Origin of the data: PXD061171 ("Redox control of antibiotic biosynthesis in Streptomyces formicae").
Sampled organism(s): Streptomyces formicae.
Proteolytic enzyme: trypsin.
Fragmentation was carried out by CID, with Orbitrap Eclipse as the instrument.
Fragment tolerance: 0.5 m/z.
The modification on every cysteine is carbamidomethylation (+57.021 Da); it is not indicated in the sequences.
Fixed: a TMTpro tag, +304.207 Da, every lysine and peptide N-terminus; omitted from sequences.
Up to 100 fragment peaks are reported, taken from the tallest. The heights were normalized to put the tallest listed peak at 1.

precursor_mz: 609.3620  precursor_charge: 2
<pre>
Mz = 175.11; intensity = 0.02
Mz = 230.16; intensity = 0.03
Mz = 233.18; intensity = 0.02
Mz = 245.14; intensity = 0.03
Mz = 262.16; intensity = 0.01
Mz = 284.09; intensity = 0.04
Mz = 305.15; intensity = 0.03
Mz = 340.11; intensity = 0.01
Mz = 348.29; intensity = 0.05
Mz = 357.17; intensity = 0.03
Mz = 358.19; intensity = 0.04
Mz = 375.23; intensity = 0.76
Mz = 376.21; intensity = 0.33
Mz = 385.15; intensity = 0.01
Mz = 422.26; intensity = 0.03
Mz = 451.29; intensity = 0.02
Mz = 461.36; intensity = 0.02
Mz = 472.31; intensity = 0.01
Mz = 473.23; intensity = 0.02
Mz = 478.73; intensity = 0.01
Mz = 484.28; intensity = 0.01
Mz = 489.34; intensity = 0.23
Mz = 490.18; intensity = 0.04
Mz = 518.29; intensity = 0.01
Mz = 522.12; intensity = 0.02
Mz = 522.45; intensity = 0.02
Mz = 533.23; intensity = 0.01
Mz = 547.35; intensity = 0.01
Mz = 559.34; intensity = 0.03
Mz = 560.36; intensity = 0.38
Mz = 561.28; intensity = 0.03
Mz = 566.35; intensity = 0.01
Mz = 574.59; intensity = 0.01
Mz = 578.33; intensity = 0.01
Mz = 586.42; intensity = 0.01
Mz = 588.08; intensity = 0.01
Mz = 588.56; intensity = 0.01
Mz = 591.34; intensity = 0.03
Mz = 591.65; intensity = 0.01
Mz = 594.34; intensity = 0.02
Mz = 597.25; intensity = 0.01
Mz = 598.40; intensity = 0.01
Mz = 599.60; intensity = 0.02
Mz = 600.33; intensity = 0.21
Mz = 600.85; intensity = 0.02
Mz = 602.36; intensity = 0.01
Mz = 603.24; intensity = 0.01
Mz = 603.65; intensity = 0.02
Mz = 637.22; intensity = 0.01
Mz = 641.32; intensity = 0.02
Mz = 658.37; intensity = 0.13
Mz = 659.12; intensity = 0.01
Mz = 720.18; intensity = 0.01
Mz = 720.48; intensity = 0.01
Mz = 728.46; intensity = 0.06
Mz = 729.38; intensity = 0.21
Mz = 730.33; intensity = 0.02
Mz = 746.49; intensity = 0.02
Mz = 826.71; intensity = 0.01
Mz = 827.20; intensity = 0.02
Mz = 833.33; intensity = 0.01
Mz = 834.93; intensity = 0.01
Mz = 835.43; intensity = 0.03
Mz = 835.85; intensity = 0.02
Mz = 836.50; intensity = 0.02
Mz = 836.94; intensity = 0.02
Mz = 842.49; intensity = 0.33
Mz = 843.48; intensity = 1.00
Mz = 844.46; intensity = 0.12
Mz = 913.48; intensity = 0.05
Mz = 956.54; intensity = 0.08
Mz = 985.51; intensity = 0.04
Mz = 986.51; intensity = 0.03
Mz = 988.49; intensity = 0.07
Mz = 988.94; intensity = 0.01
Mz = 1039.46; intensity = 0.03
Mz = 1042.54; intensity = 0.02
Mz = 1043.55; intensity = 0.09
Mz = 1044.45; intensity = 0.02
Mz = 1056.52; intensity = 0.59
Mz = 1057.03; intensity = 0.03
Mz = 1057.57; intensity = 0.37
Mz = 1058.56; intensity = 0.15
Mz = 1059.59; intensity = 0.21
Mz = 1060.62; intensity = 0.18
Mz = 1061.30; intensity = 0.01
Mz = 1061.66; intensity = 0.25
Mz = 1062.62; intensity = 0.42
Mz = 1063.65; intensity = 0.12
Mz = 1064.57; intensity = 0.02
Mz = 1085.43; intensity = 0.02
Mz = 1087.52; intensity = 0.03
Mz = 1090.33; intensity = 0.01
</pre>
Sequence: AIAPADLSR - confident
Modified residues: only the fixed ones | Theoretical neutral mass: 1216.7100 Da | Intensity explained: 49% | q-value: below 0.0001 | Order taken from the database: P4-A5
Assigned peaks:
y2-NH3 245.14
a1 348.29
y3-H2O 357.17
y3-NH3 358.19
y3 375.23
b2 489.34
b3 560.36
prec-H2O(2+) 600.33
y6 658.37
b5 728.46
y7 729.38
y7 iso1 730.33
y8 842.49
b6 843.48
b6 iso1 844.46
b7 956.54
b8 1043.55
b8 iso1 1044.45